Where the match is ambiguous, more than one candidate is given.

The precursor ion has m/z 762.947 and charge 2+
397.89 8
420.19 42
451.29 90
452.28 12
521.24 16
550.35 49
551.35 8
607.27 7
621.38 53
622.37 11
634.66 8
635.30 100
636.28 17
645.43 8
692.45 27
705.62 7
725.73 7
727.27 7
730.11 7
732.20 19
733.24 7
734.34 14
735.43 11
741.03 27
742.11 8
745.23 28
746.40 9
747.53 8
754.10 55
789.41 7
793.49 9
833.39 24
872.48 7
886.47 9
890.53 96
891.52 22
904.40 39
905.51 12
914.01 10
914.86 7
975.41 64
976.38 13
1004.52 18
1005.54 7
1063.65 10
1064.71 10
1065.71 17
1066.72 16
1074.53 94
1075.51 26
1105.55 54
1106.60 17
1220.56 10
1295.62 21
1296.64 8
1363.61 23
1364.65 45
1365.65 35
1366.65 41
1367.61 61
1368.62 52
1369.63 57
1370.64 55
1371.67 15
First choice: [TMTpro]-DTNPTAAVK[TMTpro] [very high, 99%]
Mods: a TMTpro tag on the N-terminus and a TMTpro tag on K9; Molecular formula: C54[13C]14H115N13[15N]4O21; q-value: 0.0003; Residues whose order the peaks leave open: none
Identified fragments: 451.29 y(1); 550.35 y(2); 621.38 y(3); 692.45 y(4); 793.49 y(5); 890.53 y(6); 1004.52 y(7); 1105.55 y(8); 420.19 b(1); 521.24 b(2); 635.30 b(3); 732.20 b(4); 833.39 b(5); 904.40 b(6); 975.41 b(7); 1074.53 b(8); 872.48 y(6)-H2O; 886.47 b(6)-H2O; 607.27 a(3); 754.10 precursor-H2O^2; 452.28 y(1)+i; 551.35 y(2)+i; 622.37 y(3)+i; 636.28 b(3)+i; 733.24 b(4)+i; 891.52 y(6)+i; 905.51 b(6)+i; 976.38 b(7)+i; 1005.54 y(7)+i; 1075.51 b(8)+i; 1106.60 y(8)+i

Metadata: organism=Homo sapiens. The sample: material: retina (macular punch inferior to fovea); mixed in multiplex: post-mortem interval 12 h and 18 h, 7 donors; fraction: high pH fraction 23% acetonitrile. Cleavage enzyme: trypsin. Instrument: Orbitrap Eclipse (fragmentation by CID). Fragments were measured at unit resolution, so match them within 0.5 m/z.